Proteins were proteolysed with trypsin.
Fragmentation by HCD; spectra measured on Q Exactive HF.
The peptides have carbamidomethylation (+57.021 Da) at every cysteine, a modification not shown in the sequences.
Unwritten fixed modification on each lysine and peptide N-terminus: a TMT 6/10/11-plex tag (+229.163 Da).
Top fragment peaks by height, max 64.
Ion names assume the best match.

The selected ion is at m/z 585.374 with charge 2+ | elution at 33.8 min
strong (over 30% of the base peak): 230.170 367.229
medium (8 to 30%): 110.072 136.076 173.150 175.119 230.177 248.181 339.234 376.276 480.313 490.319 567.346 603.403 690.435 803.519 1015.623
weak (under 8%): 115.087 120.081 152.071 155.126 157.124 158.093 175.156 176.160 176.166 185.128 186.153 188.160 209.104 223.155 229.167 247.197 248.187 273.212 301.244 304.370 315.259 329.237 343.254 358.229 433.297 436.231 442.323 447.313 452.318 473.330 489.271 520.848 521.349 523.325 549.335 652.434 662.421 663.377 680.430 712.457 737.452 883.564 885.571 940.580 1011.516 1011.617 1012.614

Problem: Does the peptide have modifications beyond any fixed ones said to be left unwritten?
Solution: No.

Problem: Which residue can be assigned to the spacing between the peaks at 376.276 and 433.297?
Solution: The gap comes to 57.021. The residue that fits is glycine (G), residue mass 57.021.

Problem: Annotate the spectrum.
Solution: 230.170 is tag ion; 367.229 is b1; 110.072 is imm. H; 690.435 is y5; 490.319 is y3; 803.519 is y6; 339.234 is a1; 567.346 is b3; 480.313 is b2; 376.276 is y1; 603.403 is y4; 433.297 is y2; 452.318 is a2; 549.335 is b3-H2O; 652.434 is a4; 680.430 is b4; 737.452 is b5; 662.421 is b4-H2O

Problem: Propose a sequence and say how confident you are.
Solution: HISIGGK (confidence 99%)